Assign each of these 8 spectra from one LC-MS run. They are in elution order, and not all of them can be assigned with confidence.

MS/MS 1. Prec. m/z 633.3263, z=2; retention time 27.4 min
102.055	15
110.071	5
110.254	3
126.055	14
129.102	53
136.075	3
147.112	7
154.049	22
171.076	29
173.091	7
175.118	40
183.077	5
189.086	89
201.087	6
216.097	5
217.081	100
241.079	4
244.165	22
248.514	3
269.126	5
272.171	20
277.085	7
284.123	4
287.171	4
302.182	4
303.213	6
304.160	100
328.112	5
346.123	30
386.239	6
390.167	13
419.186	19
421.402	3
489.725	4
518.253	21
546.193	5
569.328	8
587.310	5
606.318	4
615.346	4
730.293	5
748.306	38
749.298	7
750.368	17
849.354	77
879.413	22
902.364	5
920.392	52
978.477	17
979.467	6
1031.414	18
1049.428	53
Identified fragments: 175.118 (y1); 879.413 (y7); 272.171 (y2); 978.477 (y8); 750.368 (y6); 102.055 (imm E); 386.239 (b4); 587.310 (y5); 287.171 (b3); 136.075 (imm Y)
Candidate sequences:
1. TGKVEYVSEPR with an M+1 precursor (medium, 70%)
Measured neutral mass: 1264.638 Da (M+1 peak)

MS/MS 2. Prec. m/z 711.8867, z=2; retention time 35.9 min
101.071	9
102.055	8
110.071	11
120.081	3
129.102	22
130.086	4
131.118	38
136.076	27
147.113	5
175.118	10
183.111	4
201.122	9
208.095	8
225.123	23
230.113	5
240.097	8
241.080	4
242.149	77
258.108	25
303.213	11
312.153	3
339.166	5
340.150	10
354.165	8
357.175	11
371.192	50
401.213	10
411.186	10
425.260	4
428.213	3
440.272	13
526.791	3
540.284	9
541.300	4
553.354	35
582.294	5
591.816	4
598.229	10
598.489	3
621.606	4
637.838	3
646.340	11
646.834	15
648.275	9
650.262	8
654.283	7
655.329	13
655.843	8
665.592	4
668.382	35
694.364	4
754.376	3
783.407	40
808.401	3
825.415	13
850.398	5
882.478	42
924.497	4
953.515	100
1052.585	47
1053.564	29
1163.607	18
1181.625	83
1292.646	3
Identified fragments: no assignments
Candidate sequences: unknown
Measured neutral mass: 1421.759 Da

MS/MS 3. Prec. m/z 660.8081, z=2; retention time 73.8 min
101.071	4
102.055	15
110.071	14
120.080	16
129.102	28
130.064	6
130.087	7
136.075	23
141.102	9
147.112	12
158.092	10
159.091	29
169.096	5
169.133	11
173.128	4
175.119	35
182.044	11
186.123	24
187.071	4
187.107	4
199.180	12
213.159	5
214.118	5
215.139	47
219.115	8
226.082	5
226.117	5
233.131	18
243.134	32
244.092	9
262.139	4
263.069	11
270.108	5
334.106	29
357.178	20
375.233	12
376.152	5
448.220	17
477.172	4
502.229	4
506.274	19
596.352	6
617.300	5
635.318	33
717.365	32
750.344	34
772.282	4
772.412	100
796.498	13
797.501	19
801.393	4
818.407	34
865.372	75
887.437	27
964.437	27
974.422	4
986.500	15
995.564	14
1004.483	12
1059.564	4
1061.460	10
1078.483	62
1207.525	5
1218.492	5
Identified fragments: 772.412 (y6); 175.119 (y1); 334.106 (b3); 887.437 (y7); 986.500 (y8); 158.092 (y1-17); 270.108 (b3-64); 187.071 (b2); 101.071 (imm Q)
Candidate sequences:
1. ADM(ox)VDPQQLMR with an M+1 precursor (high, 99%)
Share of listed intensity explained: 21%; Bonds covered: 5 of 10; Measured neutral mass: 1319.602 Da (M+1 peak)

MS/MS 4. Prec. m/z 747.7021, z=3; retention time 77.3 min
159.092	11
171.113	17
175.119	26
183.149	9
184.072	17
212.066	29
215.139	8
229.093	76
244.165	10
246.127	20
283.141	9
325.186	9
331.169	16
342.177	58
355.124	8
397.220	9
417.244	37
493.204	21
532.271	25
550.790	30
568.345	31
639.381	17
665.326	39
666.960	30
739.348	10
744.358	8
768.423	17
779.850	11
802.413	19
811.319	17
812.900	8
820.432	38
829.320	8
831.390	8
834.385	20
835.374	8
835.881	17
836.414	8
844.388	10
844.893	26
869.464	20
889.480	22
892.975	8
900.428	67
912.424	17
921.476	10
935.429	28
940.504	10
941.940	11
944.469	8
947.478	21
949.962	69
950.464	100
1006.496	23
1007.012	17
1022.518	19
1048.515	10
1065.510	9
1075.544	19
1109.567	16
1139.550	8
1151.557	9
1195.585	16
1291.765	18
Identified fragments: 950.464 (y16^2+ iso1); 229.093 (b2); 949.962 (y16^2+); 900.428 (y15^2+); 342.177 (b3); 665.326 (y11^2+); 417.244 (y3); 550.790 (y9^2+); 212.066 (b2-17); 175.119 (y1); 532.271 (y4); 1006.496 (y17^2+); 912.424 (b16^2+); 835.881 (y14-17^2+ iso1); 779.850 (y13^2+); 835.374 (y14-17^2+); 944.469 (y8); 744.358 (y6); 831.390 (y7)
Candidate sequences:
1. NNIVIQNDNN(deam)RLSPDDIER with an M+1 precursor (medium, 75%)
2. NNIVIQNDN(deam)NRLSPDDIER with an M+1 precursor (very low, 10%)
Measured neutral mass: 2240.084 Da (M+1 peak)

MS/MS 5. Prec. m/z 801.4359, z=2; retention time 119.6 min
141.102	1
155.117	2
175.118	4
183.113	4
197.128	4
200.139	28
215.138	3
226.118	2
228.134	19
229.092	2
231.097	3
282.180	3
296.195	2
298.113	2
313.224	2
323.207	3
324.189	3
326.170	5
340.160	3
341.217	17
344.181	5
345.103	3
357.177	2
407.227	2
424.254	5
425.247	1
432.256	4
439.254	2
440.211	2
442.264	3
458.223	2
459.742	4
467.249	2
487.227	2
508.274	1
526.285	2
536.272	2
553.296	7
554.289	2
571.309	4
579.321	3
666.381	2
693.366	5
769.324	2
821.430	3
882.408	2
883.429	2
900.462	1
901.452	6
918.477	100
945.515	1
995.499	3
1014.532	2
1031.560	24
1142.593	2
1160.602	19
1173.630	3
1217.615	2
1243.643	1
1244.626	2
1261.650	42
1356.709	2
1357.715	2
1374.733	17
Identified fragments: 918.477 (y8); 1261.650 (y11); 200.139 (a2); 1031.560 (y9); 1160.602 (y10); 228.134 (b2); 341.217 (b3); 1374.733 (y12); 553.296 (b5-18); 901.452 (y8-17); 424.254 (b4-18); 197.128 (internal IT-18); 459.742 (y8^2+); 571.309 (b5); 231.097 (internal TE); 579.321 (y5); 215.138 (internal IT); 442.264 (b4); 323.207 (b3-18); 324.189 (b3-17); 1142.593 (y10-18); 313.224 (a3); 1357.715 (y12-17); 666.381 (b6-18); 554.289 (b5-17); 1244.626 (y11-17); 1356.709 (y12-18); 1014.532 (y9-17); 900.462 (y8-18); 1243.643 (y11-18); 425.247 (b4-17)
Candidate sequences:
1. NIITELLEPFDGLK (fairly high, 90%)
Share of listed intensity explained: 80%; Bonds covered: 6 of 13; Measured neutral mass: 1600.857 Da; Peptide ends: one end was not made by the enzyme

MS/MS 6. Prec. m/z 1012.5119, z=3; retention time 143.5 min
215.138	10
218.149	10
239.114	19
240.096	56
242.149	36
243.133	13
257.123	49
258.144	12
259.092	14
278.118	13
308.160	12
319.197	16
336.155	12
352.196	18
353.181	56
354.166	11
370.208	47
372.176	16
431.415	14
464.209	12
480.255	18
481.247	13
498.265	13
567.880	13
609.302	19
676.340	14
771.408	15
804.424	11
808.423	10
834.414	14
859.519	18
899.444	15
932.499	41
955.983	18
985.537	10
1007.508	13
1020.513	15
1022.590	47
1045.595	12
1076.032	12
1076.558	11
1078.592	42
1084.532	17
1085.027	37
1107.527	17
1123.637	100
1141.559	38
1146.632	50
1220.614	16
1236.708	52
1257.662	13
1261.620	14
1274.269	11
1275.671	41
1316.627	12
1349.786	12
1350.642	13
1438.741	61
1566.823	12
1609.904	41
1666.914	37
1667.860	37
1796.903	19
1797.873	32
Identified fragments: 1438.741 (y12); 240.096 (b2-17); 353.181 (b3-17); 1146.632 (y10); 257.123 (b2); 370.208 (b3); 1275.671 (y11); 932.499 (y8); 1141.559 (y19^2+); 1085.027 (y18^2+); 242.149 (internal QL); 1797.873 (y15); 239.114 (b2-18); 609.302 (b5-17); 352.196 (b3-18); 480.255 (b4-18); 955.983 (y16^2+); 1107.527 (b9-18); 319.197 (y3); 1220.614 (b10-18); 372.176 (internal IEE); 1020.513 (y17^2+); 899.444 (y15^2+); 259.092 (internal EE); 676.340 (y6); 498.265 (b4); 481.247 (b4-17); 1257.662 (y11-18); 243.133 (internal IE); 1350.642 (b11-17); 1045.595 (y9); 1076.032 (y18-18^2+); 354.166 (internal IEE-18); 804.424 (y7); 218.149 (y2); 215.138 (internal TL)
Candidate sequences:
1. QQLQQQIEEIETQ(deam)YETLKQELDTAK (medium, 70%)
2. QQLQQQIEEIETQYETLKQELDTAK with an M+1 precursor (very low, 20%)
A deamidated peptide is hard to tell from a heavier isotope of the unmodified one.
Measured neutral mass: 3034.514 Da

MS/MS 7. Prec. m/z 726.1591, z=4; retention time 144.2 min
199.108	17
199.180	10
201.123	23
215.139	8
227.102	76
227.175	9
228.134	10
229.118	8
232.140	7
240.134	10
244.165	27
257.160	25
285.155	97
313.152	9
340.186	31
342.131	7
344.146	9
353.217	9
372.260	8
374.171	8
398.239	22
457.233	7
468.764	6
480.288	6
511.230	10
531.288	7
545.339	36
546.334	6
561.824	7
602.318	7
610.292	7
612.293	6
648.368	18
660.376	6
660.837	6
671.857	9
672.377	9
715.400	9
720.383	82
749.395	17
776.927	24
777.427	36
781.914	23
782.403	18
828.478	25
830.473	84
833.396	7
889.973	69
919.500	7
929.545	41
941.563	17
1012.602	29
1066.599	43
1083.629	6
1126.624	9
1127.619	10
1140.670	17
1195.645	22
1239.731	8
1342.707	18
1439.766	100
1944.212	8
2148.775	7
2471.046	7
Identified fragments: 1012.602 (y9); 244.165 (y2); 828.478 (y7); 781.914 (b15^2+); 941.563 (y8); 1140.670 (y10); 715.400 (y6); 1239.731 (y11); 372.260 (y3); 232.140 (b4-17^2+); 561.824 (y10-18^2+); 919.500 (b9); 660.837 (b13^2+); 480.288 (b4)
Candidate sequences:
1. KIHTPDLGGQATTLEVVQAIIDDIKPK with an M+1 precursor (fairly high, 90%)
Share of listed intensity explained: 15%; Bonds covered: 12 of 26; Measured neutral mass: 2900.607 Da (M+1 peak)

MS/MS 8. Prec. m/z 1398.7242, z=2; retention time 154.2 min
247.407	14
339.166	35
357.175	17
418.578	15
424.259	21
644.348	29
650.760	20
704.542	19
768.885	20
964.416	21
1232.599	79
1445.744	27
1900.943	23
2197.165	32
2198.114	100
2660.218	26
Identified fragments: 2198.114 (y20); 1232.599 (y11); 339.166 (b3-18); 644.348 (y6); 1900.943 (y17); 357.175 (b3)
Candidate sequences:
1. ELNIEPAEVEN(deam)LLVSC(cam)ILDNAINGR (low, 45%)
2. ELNIEPAEVENLLVSC(cam)ILDNAINGR with an M+1 precursor (very low, 15%)
A deamidated peptide is hard to tell from a heavier isotope of the unmodified one.
Measured neutral mass: 2795.434 Da

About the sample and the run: Sample: Mytilus edulis. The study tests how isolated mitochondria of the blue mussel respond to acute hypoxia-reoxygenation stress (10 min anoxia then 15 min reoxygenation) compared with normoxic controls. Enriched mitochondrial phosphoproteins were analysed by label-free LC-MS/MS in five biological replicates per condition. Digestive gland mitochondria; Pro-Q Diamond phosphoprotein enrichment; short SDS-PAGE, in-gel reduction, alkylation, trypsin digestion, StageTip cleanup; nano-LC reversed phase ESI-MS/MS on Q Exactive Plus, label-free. Conditions of this sample: material: digestive gland mitochondria; extract: phosphoprotein enrichment; treatment: normoxic control. Enzymatic digestion was performed using trypsin.